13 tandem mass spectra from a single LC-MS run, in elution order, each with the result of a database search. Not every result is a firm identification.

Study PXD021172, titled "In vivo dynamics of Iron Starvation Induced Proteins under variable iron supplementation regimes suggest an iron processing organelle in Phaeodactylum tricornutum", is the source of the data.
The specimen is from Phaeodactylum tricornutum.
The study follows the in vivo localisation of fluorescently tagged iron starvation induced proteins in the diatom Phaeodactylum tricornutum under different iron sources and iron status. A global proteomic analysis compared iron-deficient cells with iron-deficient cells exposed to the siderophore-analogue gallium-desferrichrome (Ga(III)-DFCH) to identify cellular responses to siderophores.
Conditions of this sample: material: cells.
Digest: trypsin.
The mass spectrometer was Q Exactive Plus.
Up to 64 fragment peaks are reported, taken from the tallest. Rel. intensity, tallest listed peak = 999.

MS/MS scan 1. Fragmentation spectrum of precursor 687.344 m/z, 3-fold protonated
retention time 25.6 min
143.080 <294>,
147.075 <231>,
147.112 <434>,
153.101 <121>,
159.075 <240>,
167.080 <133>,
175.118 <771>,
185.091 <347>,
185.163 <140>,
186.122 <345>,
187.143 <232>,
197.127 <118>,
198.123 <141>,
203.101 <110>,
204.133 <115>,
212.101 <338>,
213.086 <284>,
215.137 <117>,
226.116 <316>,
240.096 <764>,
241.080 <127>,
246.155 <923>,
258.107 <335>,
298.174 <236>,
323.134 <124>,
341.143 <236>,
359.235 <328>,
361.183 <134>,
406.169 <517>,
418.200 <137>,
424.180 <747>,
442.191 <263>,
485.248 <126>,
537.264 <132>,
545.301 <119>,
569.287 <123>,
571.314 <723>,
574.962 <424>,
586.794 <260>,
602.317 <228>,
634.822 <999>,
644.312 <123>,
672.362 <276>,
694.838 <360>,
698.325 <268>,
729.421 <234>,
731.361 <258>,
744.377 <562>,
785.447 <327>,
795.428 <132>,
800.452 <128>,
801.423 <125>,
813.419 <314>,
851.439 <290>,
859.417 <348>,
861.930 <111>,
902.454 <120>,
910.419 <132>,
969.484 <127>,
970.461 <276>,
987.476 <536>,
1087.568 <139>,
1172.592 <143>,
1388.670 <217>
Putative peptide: EQTTIVTDGKQQE[+57.0215]AIDAR (prob. 0.45); alternatively EQTTIVTDGKQQEAID[+57.0215]AR (prob. 0.30); alternatively something else (prob. 0.25)
Peak labels for the first candidate:
| m/z | ion |
|---|---|
| 175.118 | y(1) +R |
| 246.155 | y(2) +A |
| 361.183 | y(3) +D |
| 545.301 | y(5) +AI |
| 731.361 | y(6) +E[+57.0215] |
| 859.417 | y(7) +Q |
| 987.476 | y(8) +Q |
| 1172.592 | y(10) +GK |
| 586.794 | y(10)++ |
| 644.312 | y(11)++ +D |
| 1388.670 | y(12) +T |
| 694.838 | y(12)++ |
| 744.377 | y(13)++ +V |
| 851.439 | y(15)++ +TI |
| 258.107 | b(2) +EQ |
| 672.362 | b(6) |
| 537.264 | b(10)++ |
| 969.484 | y(8)-H2O |
| 970.461 | y(8)-NH3 |
| 485.248 | y(8)-H2O++ |
| 240.096 | b(2)-H2O |
| 241.080 | b(2)-NH3 |
| 341.143 | b(3)-H2O |
| 442.191 | b(4)-H2O |
| 185.091 | int TT-H2O |
| 186.122 | int GK |
| 187.143 | int TI-CO |
| 197.127 | int TI-H2O |
| 203.101 | int TT |
| 215.137 | int TI |

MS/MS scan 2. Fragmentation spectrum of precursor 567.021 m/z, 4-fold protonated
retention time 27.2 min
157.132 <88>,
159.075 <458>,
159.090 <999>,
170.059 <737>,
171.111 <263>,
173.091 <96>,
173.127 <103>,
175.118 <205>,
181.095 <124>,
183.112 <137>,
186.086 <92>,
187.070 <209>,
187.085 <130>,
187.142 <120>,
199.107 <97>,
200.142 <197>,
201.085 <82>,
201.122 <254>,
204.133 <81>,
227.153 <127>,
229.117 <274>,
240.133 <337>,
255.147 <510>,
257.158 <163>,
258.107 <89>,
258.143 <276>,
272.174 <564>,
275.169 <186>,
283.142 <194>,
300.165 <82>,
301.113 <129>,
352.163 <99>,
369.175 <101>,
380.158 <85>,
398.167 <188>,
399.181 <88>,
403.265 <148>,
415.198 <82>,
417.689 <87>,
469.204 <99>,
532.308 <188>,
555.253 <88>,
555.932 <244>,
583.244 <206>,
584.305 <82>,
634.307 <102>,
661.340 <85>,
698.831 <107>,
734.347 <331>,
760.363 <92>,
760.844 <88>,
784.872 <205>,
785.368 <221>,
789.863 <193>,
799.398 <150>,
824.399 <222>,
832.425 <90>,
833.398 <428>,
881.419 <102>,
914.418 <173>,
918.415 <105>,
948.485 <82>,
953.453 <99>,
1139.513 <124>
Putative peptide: WLDANPTAEKE[+57.0215]EYEEKQK (prob. 0.70); alternatively WLDANPTAEKEE[+57.0215]YEEKQK (prob. 0.05); alternatively something else (prob. 0.25)
Peak labels for the first candidate:
| m/z | ion |
|---|---|
| 275.169 | y(2) +QK |
| 403.265 | y(3) +K |
| 532.308 | y(4) +E |
| 661.340 | y(5) +E |
| 824.399 | y(6) +Y |
| 953.453 | y(7) +E |
| 1139.513 | y(8) +E[+57.0215] |
| 634.307 | y(9)++ +K |
| 698.831 | y(10)++ +E |
| 734.347 | y(11)++ +A |
| 784.872 | y(12)++ +T |
| 833.398 | y(13)++ +P |
| 555.932 | y(13)+++ |
| 300.165 | b(2) +WL |
| 415.198 | b(3) +D |
| 257.158 | y(2)-H2O |
| 258.143 | y(2)-NH3 |
| 881.419 | y(14)-H2O++ |
| 583.244 | b(5)-NH3 |
| 272.174 | a(2) |
| 301.113 | int DAN |
| 398.167 | int DANP |
| 399.181 | int PTAE |
| 159.090 | immonium W |
| 785.368 | y(12)++ 13C |

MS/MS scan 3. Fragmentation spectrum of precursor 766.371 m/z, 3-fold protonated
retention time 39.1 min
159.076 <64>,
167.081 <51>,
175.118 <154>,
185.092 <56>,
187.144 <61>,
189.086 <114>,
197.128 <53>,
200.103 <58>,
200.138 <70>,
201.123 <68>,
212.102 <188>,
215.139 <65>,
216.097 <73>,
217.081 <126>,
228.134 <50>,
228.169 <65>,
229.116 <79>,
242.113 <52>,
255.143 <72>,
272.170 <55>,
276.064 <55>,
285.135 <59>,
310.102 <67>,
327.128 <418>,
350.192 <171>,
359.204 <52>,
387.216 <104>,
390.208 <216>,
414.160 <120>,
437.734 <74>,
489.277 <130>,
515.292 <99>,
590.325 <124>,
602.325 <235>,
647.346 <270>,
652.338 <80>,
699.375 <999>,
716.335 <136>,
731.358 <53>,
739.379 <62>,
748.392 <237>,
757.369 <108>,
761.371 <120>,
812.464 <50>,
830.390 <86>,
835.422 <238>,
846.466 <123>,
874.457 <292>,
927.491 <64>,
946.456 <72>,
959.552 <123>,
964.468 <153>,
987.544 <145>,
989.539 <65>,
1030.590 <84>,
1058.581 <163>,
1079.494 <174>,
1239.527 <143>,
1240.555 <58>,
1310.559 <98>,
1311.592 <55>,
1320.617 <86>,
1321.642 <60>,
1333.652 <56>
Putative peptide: no reliable match

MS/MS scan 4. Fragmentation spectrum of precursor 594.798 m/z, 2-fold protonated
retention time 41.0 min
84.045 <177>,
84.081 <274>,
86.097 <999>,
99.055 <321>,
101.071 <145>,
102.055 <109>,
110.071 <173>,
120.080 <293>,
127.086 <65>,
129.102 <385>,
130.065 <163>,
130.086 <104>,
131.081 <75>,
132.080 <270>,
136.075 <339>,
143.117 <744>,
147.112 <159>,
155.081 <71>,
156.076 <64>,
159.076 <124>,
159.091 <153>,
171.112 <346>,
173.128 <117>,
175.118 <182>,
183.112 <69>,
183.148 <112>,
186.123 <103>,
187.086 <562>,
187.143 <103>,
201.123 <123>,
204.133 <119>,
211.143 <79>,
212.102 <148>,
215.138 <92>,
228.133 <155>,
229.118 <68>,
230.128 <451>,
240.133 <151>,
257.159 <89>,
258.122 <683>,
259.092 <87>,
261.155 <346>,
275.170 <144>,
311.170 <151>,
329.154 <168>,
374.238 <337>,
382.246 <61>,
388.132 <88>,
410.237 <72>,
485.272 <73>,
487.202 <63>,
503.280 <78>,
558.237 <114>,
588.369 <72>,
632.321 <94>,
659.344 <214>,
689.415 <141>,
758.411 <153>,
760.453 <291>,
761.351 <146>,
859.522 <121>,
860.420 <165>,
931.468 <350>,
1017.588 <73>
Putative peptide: AWAVEEE[+57.0215]IGK (prob. 0.35); alternatively something else (prob. 0.65)
Peak labels:
| m/z | ion |
|---|---|
| 147.112 | y(1) +K |
| 204.133 | y(2) +G |
| 503.280 | y(4) +E[+57.0215]I |
| 632.321 | y(5) +E |
| 931.468 | y(8) +AVE |
| 258.122 | b(2) +AW |
| 129.102 | y(1)-H2O |
| 130.086 | y(1)-NH3 |
| 186.123 | y(2)-H2O |
| 485.272 | y(4)-H2O |
| 230.128 | a(2) |
| 558.237 | int EEE[+57.0215]I |
| 84.045 | immonium E-H2O |
| 84.081 | immonium K-NH3 |
| 86.097 | immonium L/I |
| 102.055 | immonium E |
| 159.091 | immonium W |

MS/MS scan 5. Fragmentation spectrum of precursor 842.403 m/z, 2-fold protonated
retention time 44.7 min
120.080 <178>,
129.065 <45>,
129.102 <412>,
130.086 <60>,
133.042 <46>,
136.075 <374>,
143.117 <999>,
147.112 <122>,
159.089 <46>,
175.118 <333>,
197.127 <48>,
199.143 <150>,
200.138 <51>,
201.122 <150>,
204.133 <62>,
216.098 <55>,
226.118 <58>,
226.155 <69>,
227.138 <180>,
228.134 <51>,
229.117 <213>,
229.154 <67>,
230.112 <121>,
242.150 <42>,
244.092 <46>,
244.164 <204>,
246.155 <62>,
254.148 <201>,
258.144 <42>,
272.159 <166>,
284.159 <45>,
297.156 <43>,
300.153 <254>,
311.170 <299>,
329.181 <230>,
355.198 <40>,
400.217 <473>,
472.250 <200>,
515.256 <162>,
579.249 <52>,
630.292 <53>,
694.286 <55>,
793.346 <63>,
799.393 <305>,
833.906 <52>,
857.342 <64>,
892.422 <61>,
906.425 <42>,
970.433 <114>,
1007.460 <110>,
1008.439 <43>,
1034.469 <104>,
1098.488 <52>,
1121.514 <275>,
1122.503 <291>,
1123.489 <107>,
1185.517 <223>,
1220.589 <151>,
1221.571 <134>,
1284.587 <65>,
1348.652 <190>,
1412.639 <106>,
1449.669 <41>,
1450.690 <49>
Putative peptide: [+57.0215]-LTGAVSQLYDEM[+15.9949]AGR (prob. 0.75); alternatively something else (prob. 0.25)
Peak labels:
| m/z | ion |
|---|---|
| 175.118 | y(1) +R |
| 579.249 | y(5) |
| 694.286 | y(6) +D |
| 857.342 | y(7) +Y |
| 970.433 | y(8) +L |
| 1098.488 | y(9) +Q |
| 1185.517 | y(10) +S |
| 1284.587 | y(11) +V |
| 1412.639 | y(13) +GA |
| 272.159 | b(2) +[+57.0215]-LT |
| 329.181 | b(3) +G |
| 400.217 | b(4) +A |
| 515.256 | y(5)-CH4SO |
| 793.346 | y(7)-CH4SO |
| 906.425 | y(8)-CH4SO |
| 1121.514 | y(10)-CH4SO |
| 1220.589 | y(11)-CH4SO |
| 1348.652 | y(13)-CH4SO |
| 254.148 | b(2)-H2O |
| 311.170 | b(3)-H2O |
| 143.117 | a(1) |
| 244.164 | a(2) |
| 129.065 | int GA |
| 216.098 | int SQ |
| 228.134 | int GAV |
| 230.112 | int TGA |
| 242.150 | int QL |
| 258.144 | int AVS |
| 136.075 | immonium Y |

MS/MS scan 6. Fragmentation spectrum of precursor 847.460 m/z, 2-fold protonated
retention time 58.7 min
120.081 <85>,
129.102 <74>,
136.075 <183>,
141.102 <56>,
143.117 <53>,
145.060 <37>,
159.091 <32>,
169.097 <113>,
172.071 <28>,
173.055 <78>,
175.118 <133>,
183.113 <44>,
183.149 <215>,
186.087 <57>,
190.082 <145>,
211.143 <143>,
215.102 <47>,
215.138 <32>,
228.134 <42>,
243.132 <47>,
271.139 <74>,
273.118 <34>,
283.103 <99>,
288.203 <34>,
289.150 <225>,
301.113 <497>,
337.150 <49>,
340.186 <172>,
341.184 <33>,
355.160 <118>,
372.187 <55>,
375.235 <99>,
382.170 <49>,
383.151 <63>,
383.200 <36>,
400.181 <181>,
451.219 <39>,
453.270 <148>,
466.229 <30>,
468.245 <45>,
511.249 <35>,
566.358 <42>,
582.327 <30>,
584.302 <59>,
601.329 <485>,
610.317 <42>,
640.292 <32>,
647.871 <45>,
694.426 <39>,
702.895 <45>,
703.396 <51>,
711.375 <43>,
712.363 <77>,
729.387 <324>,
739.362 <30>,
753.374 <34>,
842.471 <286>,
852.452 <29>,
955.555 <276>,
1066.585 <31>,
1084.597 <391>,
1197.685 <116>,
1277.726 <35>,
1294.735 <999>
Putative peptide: VN[+0.9840]GQPIELIQPESLR (prob. 0.98)
Formula: C74H124N20O25; Source protein: 40S ribosomal protein S16 (PHATRDRAFT_17519, B7FPK3); Protein's organism: Phaeodactylum tricornutum
Peak labels:
| m/z | ion |
|---|---|
| 175.118 | y(1) +R |
| 288.203 | y(2) +L |
| 375.235 | y(3) +S |
| 601.329 | y(5) +PE |
| 729.387 | y(6) +Q |
| 842.471 | y(7) +I |
| 955.555 | y(8) +L |
| 1084.597 | y(9) +E |
| 1197.685 | y(10) +I |
| 1294.735 | y(11) +P |
| 647.871 | y(11)++ |
| 215.102 | b(2) +VN[+0.9840] |
| 400.181 | b(4) +GQ |
| 610.317 | b(6) +PI |
| 739.362 | b(7) +E |
| 852.452 | b(8) +L |
| 584.302 | y(5)-NH3 |
| 711.375 | y(6)-H2O |
| 712.363 | y(6)-NH3 |
| 1066.585 | y(9)-H2O |
| 702.895 | y(12)-H2O++ |
| 382.170 | b(4)-H2O |
| 372.187 | a(4) |
| 582.327 | a(6) |
| 145.060 | int N[+0.9840]G-CO |
| 173.055 | int N[+0.9840]G |
| 183.149 | int PI-CO |
| 186.087 | int GQ |
| 211.143 | int PI |
| 215.138 | int IE-CO |
| 243.132 | int IE |
| 301.113 | int N[+0.9840]GQ |
| 337.150 | int QPE-H2O |
| 340.186 | int PIE |
| 355.160 | int QPE |
| 453.270 | int PIEL |
| 468.245 | int QPIE |
| 566.358 | int PIELI |
| 703.396 | y(12)-H2O++ 13C |

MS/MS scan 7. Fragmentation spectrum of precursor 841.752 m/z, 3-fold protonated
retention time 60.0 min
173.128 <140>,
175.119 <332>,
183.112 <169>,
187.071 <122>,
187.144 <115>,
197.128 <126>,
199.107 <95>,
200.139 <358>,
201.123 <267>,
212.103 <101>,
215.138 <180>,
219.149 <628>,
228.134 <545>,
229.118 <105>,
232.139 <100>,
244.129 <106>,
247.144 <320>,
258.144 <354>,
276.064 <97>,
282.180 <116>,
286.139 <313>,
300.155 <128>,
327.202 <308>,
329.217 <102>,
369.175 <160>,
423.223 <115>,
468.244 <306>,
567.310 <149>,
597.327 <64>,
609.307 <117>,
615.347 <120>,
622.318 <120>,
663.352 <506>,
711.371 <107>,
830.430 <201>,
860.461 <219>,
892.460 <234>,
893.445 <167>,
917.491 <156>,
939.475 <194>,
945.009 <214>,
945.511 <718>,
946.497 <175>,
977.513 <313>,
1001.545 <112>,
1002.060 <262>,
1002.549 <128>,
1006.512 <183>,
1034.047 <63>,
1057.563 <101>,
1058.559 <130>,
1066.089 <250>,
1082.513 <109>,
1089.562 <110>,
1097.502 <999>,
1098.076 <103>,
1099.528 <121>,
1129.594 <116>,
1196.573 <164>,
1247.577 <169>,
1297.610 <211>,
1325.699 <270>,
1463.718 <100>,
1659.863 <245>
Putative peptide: FVIDC[+57.0215]TQPVDDKVLD[+57.0215]VAQFEK (prob. 0.40); alternatively something else (prob. 0.60)
Peak labels:
| m/z | ion |
|---|---|
| 423.223 | y(3) +FEK |
| 622.318 | y(5) +AQ |
| 893.445 | y(7) +D[+57.0215]V |
| 1006.512 | y(8) +L |
| 1659.863 | y(14) |
| 830.430 | y(14)++ |
| 1082.513 | y(18)++ |
| 247.144 | b(2) +FV |
| 258.144 | y(2)-H2O |
| 219.149 | a(2) |

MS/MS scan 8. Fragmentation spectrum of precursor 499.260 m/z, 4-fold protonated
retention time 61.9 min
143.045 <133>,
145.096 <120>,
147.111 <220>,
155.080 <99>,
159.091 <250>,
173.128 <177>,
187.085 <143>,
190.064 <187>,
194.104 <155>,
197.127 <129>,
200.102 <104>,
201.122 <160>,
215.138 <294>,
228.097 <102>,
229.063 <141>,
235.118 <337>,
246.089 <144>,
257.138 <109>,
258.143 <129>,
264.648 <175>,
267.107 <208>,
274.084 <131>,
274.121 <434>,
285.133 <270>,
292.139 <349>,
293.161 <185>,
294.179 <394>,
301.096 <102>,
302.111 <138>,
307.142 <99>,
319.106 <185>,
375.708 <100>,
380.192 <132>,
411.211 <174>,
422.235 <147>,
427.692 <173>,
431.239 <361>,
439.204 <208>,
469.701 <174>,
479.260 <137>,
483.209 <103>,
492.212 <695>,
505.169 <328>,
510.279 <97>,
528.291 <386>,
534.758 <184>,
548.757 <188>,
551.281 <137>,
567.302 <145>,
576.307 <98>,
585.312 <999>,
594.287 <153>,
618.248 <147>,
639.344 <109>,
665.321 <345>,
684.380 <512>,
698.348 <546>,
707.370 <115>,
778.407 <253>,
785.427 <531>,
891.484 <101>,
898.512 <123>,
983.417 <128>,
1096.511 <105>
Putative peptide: [+57.0215]-C[+57.0215]TADLVHEIITVGPHFK (prob. 0.75); alternatively something else (prob. 0.25)
Peak labels:
| m/z | ion |
|---|---|
| 147.111 | y(1) +K |
| 294.179 | y(2) +F |
| 431.239 | y(3) +H |
| 528.291 | y(4) +P |
| 264.648 | y(4)++ |
| 585.312 | y(5) +G |
| 293.161 | y(5)++ |
| 684.380 | y(6) +V |
| 785.427 | y(7) +T |
| 898.512 | y(8) +I |
| 639.344 | y(11)++ +HEI |
| 319.106 | b(2) +[+57.0215]-C[+57.0215]T |
| 505.169 | b(4) +AD |
| 618.248 | b(5) +L |
| 427.692 | b(7)++ +VH |
| 983.417 | b(8) +E |
| 492.212 | b(8)++ |
| 1096.511 | b(9) +I |
| 548.757 | b(9)++ |
| 510.279 | y(4)-H2O |
| 301.096 | b(2)-H2O |
| 483.209 | b(8)-H2O++ |
| 190.064 | a(1) |
| 155.080 | int GP |
| 173.128 | int TV-CO |
| 197.127 | int IT-H2O |
| 201.122 | int TV |
| 215.138 | int IT |
| 235.118 | int PH |
| 257.138 | int HF-CO |
| 258.143 | int TVG |
| 267.107 | int HE |
| 285.133 | int HF |
| 292.139 | int GPH |
| 380.192 | int HEI |
| 439.204 | int GPHF |
| 479.260 | int LVHE |

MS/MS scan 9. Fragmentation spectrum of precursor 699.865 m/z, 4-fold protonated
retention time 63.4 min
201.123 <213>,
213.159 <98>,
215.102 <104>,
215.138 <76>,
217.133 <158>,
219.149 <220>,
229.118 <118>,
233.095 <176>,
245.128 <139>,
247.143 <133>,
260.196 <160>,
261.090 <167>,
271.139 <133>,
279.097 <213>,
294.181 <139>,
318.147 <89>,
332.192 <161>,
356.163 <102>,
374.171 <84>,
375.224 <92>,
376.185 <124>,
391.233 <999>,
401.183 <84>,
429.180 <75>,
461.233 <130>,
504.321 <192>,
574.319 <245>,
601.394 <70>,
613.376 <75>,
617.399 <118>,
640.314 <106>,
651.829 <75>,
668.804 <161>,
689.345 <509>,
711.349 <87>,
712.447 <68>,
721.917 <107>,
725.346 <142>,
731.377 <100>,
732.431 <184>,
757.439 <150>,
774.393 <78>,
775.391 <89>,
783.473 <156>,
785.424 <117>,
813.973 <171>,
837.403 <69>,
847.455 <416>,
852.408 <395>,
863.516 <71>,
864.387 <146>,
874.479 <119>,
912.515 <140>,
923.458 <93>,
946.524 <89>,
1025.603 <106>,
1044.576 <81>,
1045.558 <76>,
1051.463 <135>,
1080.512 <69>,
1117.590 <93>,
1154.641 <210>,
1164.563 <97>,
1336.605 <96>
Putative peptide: AAQM[+15.9949]GILALMVH[+57.0215]EQLGNVDDILPFK (prob. 0.15); alternatively AAQM[+15.9949]GILALMVHE[+57.0215]QLGNVDDILPFK (prob. 0.10); alternatively something else (prob. 0.75)
Peak labels for the first candidate:
| m/z | ion |
|---|---|
| 294.181 | y(2) +FK |
| 391.233 | y(3) +P |
| 504.321 | y(4) +L |
| 617.399 | y(5) +I |
| 732.431 | y(6) +D |
| 847.455 | y(7) +D |
| 946.524 | y(8) +V |
| 1117.590 | y(10) +GN |
| 271.139 | b(3) +AAQ |
| 711.349 | b(13)-NH3++ |
| 318.147 | int M[+15.9949]GI |

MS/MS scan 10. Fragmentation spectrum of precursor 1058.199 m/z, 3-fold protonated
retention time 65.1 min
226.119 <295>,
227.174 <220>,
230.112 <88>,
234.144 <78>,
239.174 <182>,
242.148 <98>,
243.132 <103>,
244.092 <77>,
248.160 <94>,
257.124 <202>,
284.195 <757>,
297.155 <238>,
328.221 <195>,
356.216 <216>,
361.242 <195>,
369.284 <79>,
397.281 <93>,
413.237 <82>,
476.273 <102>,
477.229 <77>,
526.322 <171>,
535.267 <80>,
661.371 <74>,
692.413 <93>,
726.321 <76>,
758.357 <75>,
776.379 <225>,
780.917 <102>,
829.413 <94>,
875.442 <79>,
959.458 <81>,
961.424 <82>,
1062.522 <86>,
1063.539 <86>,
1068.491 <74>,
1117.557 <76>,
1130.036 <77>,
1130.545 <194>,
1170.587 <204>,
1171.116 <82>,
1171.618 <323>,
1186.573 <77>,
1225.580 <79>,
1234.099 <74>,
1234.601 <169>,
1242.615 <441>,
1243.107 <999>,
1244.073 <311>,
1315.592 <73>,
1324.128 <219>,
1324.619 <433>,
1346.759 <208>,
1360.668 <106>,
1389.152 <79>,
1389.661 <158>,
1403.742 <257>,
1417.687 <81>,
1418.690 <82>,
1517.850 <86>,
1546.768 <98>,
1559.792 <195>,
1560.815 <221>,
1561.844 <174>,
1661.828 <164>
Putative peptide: AVLLEYPQAGQQDVDKGGWELVQD[+57.0215]DLTK (prob. 0.35); alternatively something else (prob. 0.65)
Peak labels:
| m/z | ion |
|---|---|
| 248.160 | y(2) +TK |
| 361.242 | y(3) +L |
| 476.273 | y(4) +D |
| 776.379 | y(6) +QD[+57.0215] |
| 875.442 | y(7) +V |
| 1117.557 | y(9) +EL |
| 1360.668 | y(11) +GW |
| 1417.687 | y(12) +G |
| 1130.036 | y(20)++ |
| 1242.615 | y(22)++ +PQ |
| 1324.128 | y(23)++ +Y |
| 284.195 | b(3) +AVL |
| 397.281 | b(4) +L |
| 526.322 | b(5) +E |
| 1170.587 | b(11) |
| 758.357 | y(6)-H2O |
| 1234.099 | y(22)-NH3++ |
| 1315.592 | y(23)-NH3++ |
| 369.284 | a(4) |
| 257.124 | int QAG |
| 297.155 | int PQA |
| 356.216 | int LLE |
| 1130.545 | y(20)++ 13C |
| 1234.601 | y(22)-NH3++ 13C |
| 1243.107 | y(22)++ 13C |
| 1324.619 | y(23)++ 13C |
| 1418.690 | y(12) 13C |

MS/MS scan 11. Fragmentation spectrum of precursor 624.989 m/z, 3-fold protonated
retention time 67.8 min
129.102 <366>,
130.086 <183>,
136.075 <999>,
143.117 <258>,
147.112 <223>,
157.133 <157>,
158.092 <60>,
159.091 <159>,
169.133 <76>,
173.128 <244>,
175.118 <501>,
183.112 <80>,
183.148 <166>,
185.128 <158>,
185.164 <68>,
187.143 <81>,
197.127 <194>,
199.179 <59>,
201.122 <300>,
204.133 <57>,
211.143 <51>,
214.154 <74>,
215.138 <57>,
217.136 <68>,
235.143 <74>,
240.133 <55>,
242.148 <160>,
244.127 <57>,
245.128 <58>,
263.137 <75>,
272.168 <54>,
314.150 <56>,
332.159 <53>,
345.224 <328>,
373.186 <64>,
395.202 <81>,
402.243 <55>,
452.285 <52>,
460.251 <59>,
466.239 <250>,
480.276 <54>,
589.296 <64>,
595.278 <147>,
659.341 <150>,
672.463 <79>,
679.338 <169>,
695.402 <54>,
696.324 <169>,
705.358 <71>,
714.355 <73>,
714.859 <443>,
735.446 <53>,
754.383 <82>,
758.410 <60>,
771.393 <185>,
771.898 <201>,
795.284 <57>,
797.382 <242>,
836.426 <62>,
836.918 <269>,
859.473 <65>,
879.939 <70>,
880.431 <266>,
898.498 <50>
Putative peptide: none found

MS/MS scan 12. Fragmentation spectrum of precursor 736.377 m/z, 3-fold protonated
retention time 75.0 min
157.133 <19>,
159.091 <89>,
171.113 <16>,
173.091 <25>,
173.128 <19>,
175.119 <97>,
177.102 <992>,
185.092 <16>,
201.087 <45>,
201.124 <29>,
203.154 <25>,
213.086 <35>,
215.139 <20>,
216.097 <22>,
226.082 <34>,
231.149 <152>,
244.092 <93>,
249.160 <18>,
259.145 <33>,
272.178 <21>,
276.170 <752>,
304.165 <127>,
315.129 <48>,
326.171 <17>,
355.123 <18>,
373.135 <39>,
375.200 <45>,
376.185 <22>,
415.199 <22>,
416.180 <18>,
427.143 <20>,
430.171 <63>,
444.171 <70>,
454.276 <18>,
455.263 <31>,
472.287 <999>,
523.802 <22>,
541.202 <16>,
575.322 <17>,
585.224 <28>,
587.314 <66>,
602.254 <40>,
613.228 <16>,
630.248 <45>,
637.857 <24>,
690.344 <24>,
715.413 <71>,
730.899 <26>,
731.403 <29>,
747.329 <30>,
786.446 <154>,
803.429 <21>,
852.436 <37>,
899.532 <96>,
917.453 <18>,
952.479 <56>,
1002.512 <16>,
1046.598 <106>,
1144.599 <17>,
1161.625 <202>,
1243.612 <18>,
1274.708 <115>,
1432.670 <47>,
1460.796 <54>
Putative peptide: [+57.0215]-FVAENEWIDFLAKDPSIR (prob. 0.70); alternatively something else (prob. 0.30)
Peak labels:
| m/z | ion |
|---|---|
| 175.119 | y(1) +R |
| 472.287 | y(4) +PSI |
| 587.314 | y(5) +D |
| 715.413 | y(6) +K |
| 786.446 | y(7) +A |
| 899.532 | y(8) +L |
| 1046.598 | y(9) +F |
| 523.802 | y(9)++ |
| 1161.625 | y(10) +D |
| 1274.708 | y(11) +I |
| 637.857 | y(11)++ |
| 1460.796 | y(12) +W |
| 730.899 | y(12)++ |
| 852.436 | y(14)++ +NE |
| 952.479 | y(16)++ +AE |
| 304.165 | b(2) +[+57.0215]-FV |
| 375.200 | b(3) +A |
| 747.329 | b(6) +ENE |
| 454.276 | y(4)-H2O |
| 455.263 | y(4)-NH3 |
| 1144.599 | y(10)-NH3 |
| 177.102 | a(1) |
| 276.170 | a(2) |
| 171.113 | int VA |
| 173.091 | int AE-CO |
| 173.128 | int SI-CO |
| 185.092 | int PS |
| 201.087 | int AE |
| 201.124 | int SI |
| 213.086 | int DP |
| 216.097 | int EN-CO |
| 226.082 | int EN-H2O |
| 244.092 | int EN |
| 315.129 | int AEN |
| 355.123 | int ENE-H2O |
| 373.135 | int ENE |
| 376.185 | int IDF |
| 415.199 | int WID |
| 430.171 | int NEW |
| 444.171 | int AENE |
| 159.091 | immonium W |
| 731.403 | y(12)++ 13C |

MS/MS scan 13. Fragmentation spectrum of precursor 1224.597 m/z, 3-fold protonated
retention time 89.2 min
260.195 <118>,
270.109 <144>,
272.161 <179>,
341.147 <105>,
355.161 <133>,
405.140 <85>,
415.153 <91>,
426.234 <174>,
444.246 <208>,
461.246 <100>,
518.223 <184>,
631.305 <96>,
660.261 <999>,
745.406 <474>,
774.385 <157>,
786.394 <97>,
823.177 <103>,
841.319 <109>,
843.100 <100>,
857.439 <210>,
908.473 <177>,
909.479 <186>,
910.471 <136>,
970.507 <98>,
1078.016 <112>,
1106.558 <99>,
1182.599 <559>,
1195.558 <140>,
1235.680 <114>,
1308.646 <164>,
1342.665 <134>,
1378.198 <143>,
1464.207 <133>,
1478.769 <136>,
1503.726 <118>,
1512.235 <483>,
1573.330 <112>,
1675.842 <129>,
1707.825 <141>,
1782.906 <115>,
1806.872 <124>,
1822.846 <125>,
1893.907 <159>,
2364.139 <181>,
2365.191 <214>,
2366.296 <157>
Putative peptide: LLDGSYPGDAGFDPLFLADSQALLEDYRD[+57.0215]AEIK (prob. 0.10); alternatively LLDGSYPGDAGFDPLFLADSQALLEDYRDAE[+57.0215]IK (prob. 0.10); alternatively LLDGSYPGDAGFDPLFLADSQALLED[+57.0215]YRDAEIK (prob. 0.10); alternatively LLDGSYPGDAGFDPLFLADSQALLE[+57.0215]DYRDAEIK (prob. 0.10); alternatively something else (prob. 0.60)
Peak labels for the first candidate:
| m/z | ion |
|---|---|
| 260.195 | y(2) +IK |
| 1195.558 | y(9) |
| 1308.646 | y(10) +L |
| 1707.825 | y(14) |
| 1822.846 | y(15) +D |
| 1893.907 | y(16) +A |
| 1182.599 | y(20)++ |
| 1512.235 | y(27)++ |
| 2364.139 | b(23) |
| 1503.726 | y(27)-NH3++ |
| 631.305 | b(6)-H2O |
| 270.109 | int PGD |